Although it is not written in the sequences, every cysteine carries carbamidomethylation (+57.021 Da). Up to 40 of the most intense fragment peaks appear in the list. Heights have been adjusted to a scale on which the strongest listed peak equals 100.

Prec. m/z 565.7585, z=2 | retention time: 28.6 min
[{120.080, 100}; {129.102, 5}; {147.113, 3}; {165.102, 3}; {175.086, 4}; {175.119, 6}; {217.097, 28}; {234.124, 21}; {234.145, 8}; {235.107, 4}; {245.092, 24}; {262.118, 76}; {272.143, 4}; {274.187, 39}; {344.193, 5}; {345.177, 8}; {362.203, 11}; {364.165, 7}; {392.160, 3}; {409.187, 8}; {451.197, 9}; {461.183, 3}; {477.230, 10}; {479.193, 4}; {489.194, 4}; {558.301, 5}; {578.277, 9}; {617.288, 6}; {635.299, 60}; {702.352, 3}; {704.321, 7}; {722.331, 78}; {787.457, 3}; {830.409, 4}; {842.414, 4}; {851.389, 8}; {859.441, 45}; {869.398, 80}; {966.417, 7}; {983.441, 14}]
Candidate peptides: {"FNFSGTDQSK": "99%"}
PTMs: none; Calculated mass: 1129.5040 Da; Mass error: -1.4 ppm; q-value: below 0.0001; Source protein: Energy-dependent translational throttle protein EttA (ettA, A0A246EX97); Precursor neutral mass: 1129.502 Da; Residues whose order the peaks leave open: none
Fragment ions: 147.11 is y1, 234.15 is y2, 362.20 is y3, 477.23 is y4, 578.28 is y5, 635.30 is y6, 722.33 is y7, 869.40 is y8, 983.44 is y9, 262.12 is b2, 409.19 is b3, 129.10 is y1-H2O, 344.19 is y3-H2O, 345.18 is y3-NH3, 617.29 is y6-H2O, 704.32 is y7-H2O, 851.39 is y8-H2O, 966.42 is y9-NH3, 245.09 is b2-NH3, 392.16 is b3-NH3, 479.19 is b4-NH3, 234.12 is a2, 217.10 is int. FS-H2O, 235.11 is int. FS, 120.08 is Imm-F

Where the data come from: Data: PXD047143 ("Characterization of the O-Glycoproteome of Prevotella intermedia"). Biological source: Prevotella intermedia ATCC 25611 = DSM 20706. Recorded for this sample: strain: ATCC 25611. Digestion was done with trypsin. Mass spectrometer: Orbitrap Fusion Lumos.